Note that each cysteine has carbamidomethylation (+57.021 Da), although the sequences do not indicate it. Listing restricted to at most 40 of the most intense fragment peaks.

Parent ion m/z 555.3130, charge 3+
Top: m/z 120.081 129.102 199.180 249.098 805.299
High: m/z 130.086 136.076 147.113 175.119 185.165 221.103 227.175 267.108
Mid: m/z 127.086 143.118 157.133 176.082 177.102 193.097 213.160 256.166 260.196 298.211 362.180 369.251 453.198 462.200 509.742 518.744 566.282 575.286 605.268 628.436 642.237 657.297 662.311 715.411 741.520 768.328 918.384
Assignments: 199.180 -> LL-28 internal, 129.102 -> y1-18, 249.098 -> b2-18, 136.076 -> imm(Y), 130.086 -> y1-17, 147.113 -> y1, 267.108 -> b2, 227.175 -> LL internal, 509.742 -> b8-18^2, 260.196 -> y2, 453.198 -> b7-18^2, 575.286 -> b9^2, 462.200 -> b7^2, 518.744 -> b8^2, 628.436 -> y6, 741.520 -> y7, 369.251 -> LLAA internal, 566.282 -> b9-18^2, 768.328 -> b6-18, 362.180 -> b3-18, 256.166 -> LAA internal, 298.211 -> LLA internal, 605.268 -> b5-18
Ranking: {"EHIENYHLLLAALK": 0.90}
Bonds covered: 6 of 13 | Organism: Escherichia coli | Observed mass: 1662.917 Da | Residues whose order the peaks leave open: E1-H2, I3-H7, L10-A12

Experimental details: This sample is of Escherichia coli origin. The protein sample was treated with trypsin for digestion. Note that the data were acquired on Q Exactive with HCD fragmentation.